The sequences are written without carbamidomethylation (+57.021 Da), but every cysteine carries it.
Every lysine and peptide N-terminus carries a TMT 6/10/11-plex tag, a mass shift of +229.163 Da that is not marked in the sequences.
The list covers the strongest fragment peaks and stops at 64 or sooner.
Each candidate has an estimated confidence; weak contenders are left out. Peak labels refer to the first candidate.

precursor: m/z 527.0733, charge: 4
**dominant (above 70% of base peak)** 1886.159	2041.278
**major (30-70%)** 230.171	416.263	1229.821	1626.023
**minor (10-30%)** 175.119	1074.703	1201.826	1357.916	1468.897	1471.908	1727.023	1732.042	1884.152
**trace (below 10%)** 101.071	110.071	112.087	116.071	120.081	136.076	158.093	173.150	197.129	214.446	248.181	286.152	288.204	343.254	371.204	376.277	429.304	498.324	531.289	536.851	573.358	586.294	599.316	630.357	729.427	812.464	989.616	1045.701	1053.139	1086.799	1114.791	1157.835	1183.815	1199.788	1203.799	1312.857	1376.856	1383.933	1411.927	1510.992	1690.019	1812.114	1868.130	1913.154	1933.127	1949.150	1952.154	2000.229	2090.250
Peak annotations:
175.119 → y1
416.263 → y3
531.289 → y4
630.357 → y5
729.427 → y6
343.254 → b1
1114.791 → b4
1229.821 → b5
1376.856 → b6
1690.019 → b9
158.093 → y1-NH3
286.152 → y2-NH3
812.464 → y7-CH4SO
1312.857 → b6-CH4SO
1411.927 → b7-CH4SO
1510.992 → b8-CH4SO
1626.023 → b9-CH4SO
1913.154 → b11-H2O
1086.799 → a4
1201.826 → a5
1053.139 → parent++
101.071 → immonium Q
112.087 → immonium R-NH3
230.171 → intact tag
First choice: LKGKDM(ox)VVDIQR - confident, 99%
Mods: oxidation on M6 | Molecular formula: C84[13C]12H168N21[15N]3O25S | Theoretical neutral mass: 2104.2647 Da | Precursor mass error: -0.3 ppm | Share of listed intensity explained: 41% | Backbone bonds with an ion: 8 of 11 | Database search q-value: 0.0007 | Source protein: Nuclear migration protein nudC (NUDC, Q9Y266) | Protein's organism: Homo sapiens

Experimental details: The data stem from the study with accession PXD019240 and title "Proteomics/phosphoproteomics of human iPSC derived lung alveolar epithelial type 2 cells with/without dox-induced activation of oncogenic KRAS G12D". Sampled organism(s): Homo sapiens. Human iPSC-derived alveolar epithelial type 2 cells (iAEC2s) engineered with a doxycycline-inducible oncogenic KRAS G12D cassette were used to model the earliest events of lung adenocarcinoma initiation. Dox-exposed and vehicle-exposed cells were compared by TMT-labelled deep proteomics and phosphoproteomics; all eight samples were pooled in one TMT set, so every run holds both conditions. Sample details: strain: iPSC line with NKX2-1 GFP and SFTPC tdTomato reporters; material: iPSC-derived alveolar epithelial type 2 cells; genotype: doxycycline-inducible KRAS G12D in AAVS1; extract: whole proteome; tmt mix: doxycycline vs vehicle. Proteolytic enzyme: trypsin. Tandem mass spectra were obtained on Q Exactive HF-X. The peak lists were processed by MaxQuant, which moves fragments of known charge to their 1+ m/z.